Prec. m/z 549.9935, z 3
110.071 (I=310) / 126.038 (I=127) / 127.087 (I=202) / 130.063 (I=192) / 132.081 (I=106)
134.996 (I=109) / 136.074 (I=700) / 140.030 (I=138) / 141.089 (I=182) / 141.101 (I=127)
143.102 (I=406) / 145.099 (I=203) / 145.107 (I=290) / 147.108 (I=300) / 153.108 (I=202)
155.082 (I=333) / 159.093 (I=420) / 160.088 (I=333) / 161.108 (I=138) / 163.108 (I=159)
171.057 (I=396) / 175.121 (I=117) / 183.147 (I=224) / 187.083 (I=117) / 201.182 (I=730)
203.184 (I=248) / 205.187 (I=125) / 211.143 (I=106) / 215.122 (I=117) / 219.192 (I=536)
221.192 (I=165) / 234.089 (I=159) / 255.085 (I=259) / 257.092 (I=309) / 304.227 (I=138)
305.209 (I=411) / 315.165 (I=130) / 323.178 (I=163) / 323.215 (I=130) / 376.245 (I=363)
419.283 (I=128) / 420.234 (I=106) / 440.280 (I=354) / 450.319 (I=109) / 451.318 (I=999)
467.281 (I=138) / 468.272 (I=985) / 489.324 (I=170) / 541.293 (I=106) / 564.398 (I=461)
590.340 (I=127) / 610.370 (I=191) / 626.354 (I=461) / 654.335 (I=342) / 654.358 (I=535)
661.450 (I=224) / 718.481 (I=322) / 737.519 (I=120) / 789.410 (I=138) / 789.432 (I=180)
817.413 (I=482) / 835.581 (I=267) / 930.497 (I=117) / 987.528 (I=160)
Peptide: (itraq8)-YWYLGPLK(itraq8) - almost certain
PTMs: an iTRAQ 8-plex tag on the N-terminus and an iTRAQ 8-plex tag on K8
Molecular formula: C68[13C]14H122N16[15N]2O17
Monoisotopic mass: 1646.9646 Da
Error: -3.6 ppm
Bonds covered: 7 of 7
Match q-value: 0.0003
Protein: Acylglycerol kinase, mitochondrial (Agk, Q9ESW4)
Position in protein: 224-231
Taxon: Mus musculus
Precursor neutral mass: 1646.959 Da
Residues whose order the peaks leave open: none
Assignments: Y immonium (136.074); W immonium (159.093); whole tag (305.209); a1 (440.280); y1 (451.318); b1 (468.272); y2 (564.398); a2 (626.354); b2 (654.358); y3 (661.450); y4 (718.481); a3 (789.410); b3 (817.413); b4 (930.497); b5 (987.528)

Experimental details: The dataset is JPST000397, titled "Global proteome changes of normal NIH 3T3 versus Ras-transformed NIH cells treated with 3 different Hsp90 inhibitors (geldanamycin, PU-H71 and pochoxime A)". The origin of the sample is Mus musculus. Recorded for this sample: material: cultured fibroblast cells; time: 24 h treatment; medium: DMEM with 10% fetal bovine serum; mixed in run: normal NIH-3T3 and Ras-transformed NIH-3T3 cells treated with vehicle (DMSO), geldanamycin, PU-H71 or pochoxime A. Enzyme: trypsin. Measured on TripleTOF 5600.